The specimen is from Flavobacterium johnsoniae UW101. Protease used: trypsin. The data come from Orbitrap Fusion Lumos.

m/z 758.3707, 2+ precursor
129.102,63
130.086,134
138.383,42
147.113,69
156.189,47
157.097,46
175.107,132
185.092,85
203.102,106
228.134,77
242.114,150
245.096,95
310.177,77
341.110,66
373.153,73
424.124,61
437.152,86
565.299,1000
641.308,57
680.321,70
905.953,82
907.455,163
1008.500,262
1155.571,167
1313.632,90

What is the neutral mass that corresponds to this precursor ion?
1514.727 Da, i.e. (m/z − 1.00728) × 2.

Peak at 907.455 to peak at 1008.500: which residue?
Subtraction gives 101.045, which matches the residue mass of threonine (T) (101.048).

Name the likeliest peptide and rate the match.
#1 TTGTFTNLDPGTYK: 0.99

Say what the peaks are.
129.10: y1-H2O | 130.09: y1-NH3 | 147.11: y1 | 175.11: a2 | 185.09: b2-H2O | 203.10: b2 | 228.13: internal-NL | 242.11: b3-H2O | 310.18: y2 | 565.30: y5 | 680.32: y6 | 907.46: y8 | 1008.50: y9 | 1155.57: y10 | 1313.63: y12

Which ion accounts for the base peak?
Peak at m/z 565.299, assigned y5: the last 5 residues (PGTYK), charge 1+.

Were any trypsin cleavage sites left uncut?
No, none.

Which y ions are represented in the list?
y1, y2, y5, y6, y8, y9, y10 and y12.